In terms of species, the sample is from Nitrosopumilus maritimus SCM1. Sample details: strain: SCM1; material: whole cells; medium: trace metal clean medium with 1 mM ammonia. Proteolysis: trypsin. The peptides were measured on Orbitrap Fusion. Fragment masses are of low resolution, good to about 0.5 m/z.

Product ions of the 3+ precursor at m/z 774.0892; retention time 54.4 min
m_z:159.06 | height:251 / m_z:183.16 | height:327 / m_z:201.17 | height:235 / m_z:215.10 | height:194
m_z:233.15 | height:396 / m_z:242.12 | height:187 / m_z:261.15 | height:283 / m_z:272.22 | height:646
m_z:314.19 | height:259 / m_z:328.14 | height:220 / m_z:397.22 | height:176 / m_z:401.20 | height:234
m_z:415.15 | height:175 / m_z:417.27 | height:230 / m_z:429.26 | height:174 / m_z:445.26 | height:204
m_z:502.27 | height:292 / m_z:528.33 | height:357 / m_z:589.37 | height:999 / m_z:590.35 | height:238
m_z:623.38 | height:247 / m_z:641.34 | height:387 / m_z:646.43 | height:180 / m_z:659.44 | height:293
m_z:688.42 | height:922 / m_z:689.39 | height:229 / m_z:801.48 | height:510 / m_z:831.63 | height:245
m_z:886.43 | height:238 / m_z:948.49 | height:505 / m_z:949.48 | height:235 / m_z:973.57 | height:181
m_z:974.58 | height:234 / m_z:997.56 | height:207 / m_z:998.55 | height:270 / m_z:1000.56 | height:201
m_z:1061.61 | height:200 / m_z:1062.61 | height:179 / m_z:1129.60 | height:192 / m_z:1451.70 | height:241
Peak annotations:
183.16  b2-H2O
201.17  b2
272.22  y2
314.19  b3-H2O
401.20  y3
417.27  a4
445.26  b4
502.27  y4
528.33  b5-H2O
589.37  y5
590.35  y5+i
641.34  b6-H2O
659.44  b6
688.42  y6
689.39  y6+i
801.48  y7
831.63  y15(2+)
948.49  y8
949.48  y8+i
1061.61  y9
1451.70  y13
Best hit: VTMITIPISSSELFLVSTEPR
Match confidence: secure, 99%
Alternative assignments: n/a
Chemical formula: C104H174N24O33S
Calculated monoisotopic mass: 2319.2396 Da
Precursor mass error: +2.7 ppm
Share of listed intensity explained: 65%
Bond coverage: 12 of 20
Source protein: Roadblock/LAMTOR2 domain-containing protein (Nmar_0589, A9A356)
Position in protein: 83-103
Taxon: Nitrosopumilus maritimus
Precursor neutral mass: 2319.246 Da